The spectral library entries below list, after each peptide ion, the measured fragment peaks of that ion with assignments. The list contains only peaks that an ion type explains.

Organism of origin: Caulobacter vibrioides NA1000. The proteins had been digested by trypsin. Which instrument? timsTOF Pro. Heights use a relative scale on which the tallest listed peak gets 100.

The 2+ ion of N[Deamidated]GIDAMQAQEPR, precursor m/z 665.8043
    272.169:11 <y(2)>
    383.155:13 <b(4)-H2O>
    401.165:31 <b(4)>
    444.207:16 <a(5)>
    472.204:19 <b(5)>
    529.275:28 <y(4)>
    600.310:55 <y(5)>
    728.368:100 <y(6)>
    731.308:11 <b(7)>
    802.340:12 <b(8)>
    859.413:40 <y(7)>
    930.449:44 <y(8)>
    1045.469:27 <y(9)>
    1330.611:59 <precursor>
Conf.: 95%

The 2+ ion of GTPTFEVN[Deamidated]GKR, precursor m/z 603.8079
    199.107:1 <int. TP>
    339.166:2 <b(4)-H2O>
    343.204:1 <y(3)-NH3>
    360.237:5 <y(3)>
    467.246:1 <y(8)-H2O++>
    475.260:4 <y(4)>
    516.269:3 <y(9)-NH3++>
    574.329:11 <y(5)>
    594.804:22 <precursor-H2O++>
    703.374:3 <y(6)>
    850.441:16 <y(7)>
    951.491:14 <y(8)>
    1030.523:2 <y(9)-H2O>
    1048.543:100 <y(9)>
Conf.: 99%

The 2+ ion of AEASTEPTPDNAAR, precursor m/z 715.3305
    201.088:3 <b(2)>
    317.189:3 <y(3)>
    318.132:3 <int. STE>
    359.155:8 <b(4)>
    442.195:9 <b(5)-H2O>
    460.204:7 <b(5)>
    485.733:3 <y(9)++>
    527.251:4 <y(10)-H2O++>
    571.241:32 <b(6)-H2O>
    571.265:3 <y(11)-NH3++>
    579.778:4 <y(11)++>
    589.251:29 <b(6)>
    615.287:6 <y(12)++>
    643.315:31 <y(6)>
    706.827:6 <precursor-NH3++>
    787.337:10 <b(8)>
    841.418:100 <y(8)>
    970.454:7 <y(9)>
    1071.507:6 <y(10)>
    1158.554:6 <y(11)>
    1429.654:37 <precursor>
Conf.: 99%